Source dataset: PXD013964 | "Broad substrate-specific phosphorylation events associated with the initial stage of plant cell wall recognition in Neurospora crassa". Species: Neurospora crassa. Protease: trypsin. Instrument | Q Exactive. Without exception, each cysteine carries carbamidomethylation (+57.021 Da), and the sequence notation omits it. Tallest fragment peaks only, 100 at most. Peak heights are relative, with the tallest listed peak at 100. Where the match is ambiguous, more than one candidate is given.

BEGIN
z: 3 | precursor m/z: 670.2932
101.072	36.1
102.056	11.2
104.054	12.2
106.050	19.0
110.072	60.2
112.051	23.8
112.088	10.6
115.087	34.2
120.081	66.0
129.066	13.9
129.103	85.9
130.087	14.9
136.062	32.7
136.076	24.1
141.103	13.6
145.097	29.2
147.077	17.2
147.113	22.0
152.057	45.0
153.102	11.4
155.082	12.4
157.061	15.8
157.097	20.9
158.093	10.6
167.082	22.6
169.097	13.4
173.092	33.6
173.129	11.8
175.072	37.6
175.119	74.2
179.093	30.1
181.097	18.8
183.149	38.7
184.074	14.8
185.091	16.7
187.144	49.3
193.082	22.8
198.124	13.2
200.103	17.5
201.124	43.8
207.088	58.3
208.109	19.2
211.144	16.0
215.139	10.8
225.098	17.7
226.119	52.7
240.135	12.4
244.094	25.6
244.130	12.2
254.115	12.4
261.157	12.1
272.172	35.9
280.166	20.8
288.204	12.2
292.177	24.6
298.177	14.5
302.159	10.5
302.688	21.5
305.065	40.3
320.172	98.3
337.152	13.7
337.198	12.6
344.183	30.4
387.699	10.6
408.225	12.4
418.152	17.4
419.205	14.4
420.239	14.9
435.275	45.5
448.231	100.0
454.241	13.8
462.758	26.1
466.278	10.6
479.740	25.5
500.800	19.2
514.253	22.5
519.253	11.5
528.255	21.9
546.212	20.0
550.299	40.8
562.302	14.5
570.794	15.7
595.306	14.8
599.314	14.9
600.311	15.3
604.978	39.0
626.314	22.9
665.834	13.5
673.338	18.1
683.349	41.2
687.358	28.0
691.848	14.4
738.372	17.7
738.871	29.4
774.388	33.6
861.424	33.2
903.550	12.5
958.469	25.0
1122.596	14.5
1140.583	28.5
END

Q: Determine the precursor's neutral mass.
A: It is 2007.858 Da, since (m/z − 1.00728) × 3 gives that value.

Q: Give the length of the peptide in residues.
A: 16 residues.

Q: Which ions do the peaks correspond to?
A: y1 +R (175.119) | y2 +L (288.204) | y3 +F (435.275) | y4 +D (550.299) | y5 +H (687.358) | y5^2+ (344.183) | y6 +S (774.388) | y6^2+ (387.699) | y7 +S (861.424) | y8 +P (958.469) | y8^2+ (479.740) | b2 +S(ph)H (305.065) | b3 +L (418.152) | b4 +Q (546.212) | y1-NH3 (158.093) | y9-H3PO4^2+ (514.253) | y10-H3PO4 (1140.583) | y10-H3PO4^2+ (570.794) | y12-H3PO4^2+ (683.349) | b2-H3PO4 (207.088) | b3-H3PO4 (320.172) | b4-H3PO4 (448.231) | b6-H3PO4 (673.338) | imm. Q (101.072) | imm. H (110.072) | imm. R-NH3 (112.088) | imm. F (120.081)

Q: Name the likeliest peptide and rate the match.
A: S(ph)HLQPQLS(ph)PSSHDFLR
ID confidence: 0.99